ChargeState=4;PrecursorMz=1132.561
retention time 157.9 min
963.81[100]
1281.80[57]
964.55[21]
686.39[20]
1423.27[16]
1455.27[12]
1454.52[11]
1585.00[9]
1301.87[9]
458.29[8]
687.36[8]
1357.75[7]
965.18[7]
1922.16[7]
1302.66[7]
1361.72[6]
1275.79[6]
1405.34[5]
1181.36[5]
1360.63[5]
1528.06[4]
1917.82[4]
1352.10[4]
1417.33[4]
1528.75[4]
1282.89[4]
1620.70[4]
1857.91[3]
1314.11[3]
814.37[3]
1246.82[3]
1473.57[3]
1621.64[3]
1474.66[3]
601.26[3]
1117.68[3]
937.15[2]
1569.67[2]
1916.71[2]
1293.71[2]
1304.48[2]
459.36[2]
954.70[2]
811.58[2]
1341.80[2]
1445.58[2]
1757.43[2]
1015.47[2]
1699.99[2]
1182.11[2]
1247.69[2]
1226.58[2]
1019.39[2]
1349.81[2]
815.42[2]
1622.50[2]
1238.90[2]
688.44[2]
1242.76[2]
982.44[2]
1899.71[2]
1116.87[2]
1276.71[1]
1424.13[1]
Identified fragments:
mz,ion
458.29,y4
459.36,y4 M+1
601.26,b3
686.39,y6
687.36,y6 M+1
814.37,y7
815.42,y7 M+1
963.81,b13++
1181.36,b17++
1246.82,b18++
1301.87,y23++
1304.48,b19++
1341.80,b10
1360.63,y12
1454.52,b22++
1473.57,y13
1474.66,y13 M+1
1528.06,b23++
1620.70,y14
1621.64,y14 M+1
Suggested sequence: [+229.1629]-QNEPGLQTEDVQK[+229.1629]PPLQMDNSVFLDDDSNQPMPVSR (0.90)
Elemental formula: C187[13C]8H310N50[15N]2O67S2
Calculated monoisotopic mass: 4526.2099 Da
Cleavages seen: 12 of 35
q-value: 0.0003
Organism: Homo sapiens
Order taken from the database: Q1-E3, P4-D10, V11-K13, P14-Q17, N20-V22, D25-N29, P31-M32, P33-R36

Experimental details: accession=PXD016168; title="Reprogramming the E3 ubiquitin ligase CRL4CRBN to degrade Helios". The specimen is from Homo sapiens. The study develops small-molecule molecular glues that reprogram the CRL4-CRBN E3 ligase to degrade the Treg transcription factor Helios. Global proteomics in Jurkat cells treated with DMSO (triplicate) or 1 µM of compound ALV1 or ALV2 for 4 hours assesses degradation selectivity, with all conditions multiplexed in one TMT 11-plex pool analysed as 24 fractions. Digested with trypsin. The instrument was Orbitrap Fusion Lumos, and the fragmentation method was CID. Fragments were measured at unit resolution, so match them within 0.5 m/z.